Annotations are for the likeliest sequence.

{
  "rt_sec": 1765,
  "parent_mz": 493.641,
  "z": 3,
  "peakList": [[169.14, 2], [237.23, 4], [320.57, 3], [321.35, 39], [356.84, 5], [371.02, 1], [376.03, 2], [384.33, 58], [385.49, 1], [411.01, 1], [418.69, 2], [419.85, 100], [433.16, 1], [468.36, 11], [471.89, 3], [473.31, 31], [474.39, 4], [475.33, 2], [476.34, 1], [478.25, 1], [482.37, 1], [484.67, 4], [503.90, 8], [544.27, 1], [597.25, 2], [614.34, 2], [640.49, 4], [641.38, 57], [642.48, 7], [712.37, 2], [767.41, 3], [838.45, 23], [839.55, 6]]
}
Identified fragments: y(2)++ 237.23; y(4)++ 321.35; y(5)++ 356.84; b(5)++ 384.33; b(6)++ 419.85; b(7)++ 468.36; y(2) 473.31; y(2) isotope 474.39; b(8)++ 503.90; y(3) 544.27; y(4) 641.38; y(4) isotope 642.48; y(5) 712.37; b(5) 767.41; b(6) 838.45; b(6) isotope 839.55
Sequences that fit:
  (+229.16)-APAQK(+42.01)APAPK(+229.16) [99%]
Formula: C62[13C]8H117N15[15N]2O17
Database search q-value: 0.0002
Protein: Large ribosomal subunit protein eL14 (RPL14, P50914)
Position in protein: 200-209

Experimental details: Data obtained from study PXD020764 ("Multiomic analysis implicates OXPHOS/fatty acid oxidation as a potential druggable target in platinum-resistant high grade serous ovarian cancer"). Material from Homo sapiens was analysed. Conditions of this sample: material: cells; health: high grade serous ovarian cancer; extract: acetyl-lysine peptide enrichment (acetylome); multiplexed conditions: cell line pairs (platinum-sensitive and resistant), carboplatin 8 h, 24 h or vehicle, plus bridge channel. Cleavage enzyme: trypsin. Data were collected with CID fragmentation on Orbitrap Fusion. Fragments were measured at unit resolution, so match them within 0.5 m/z.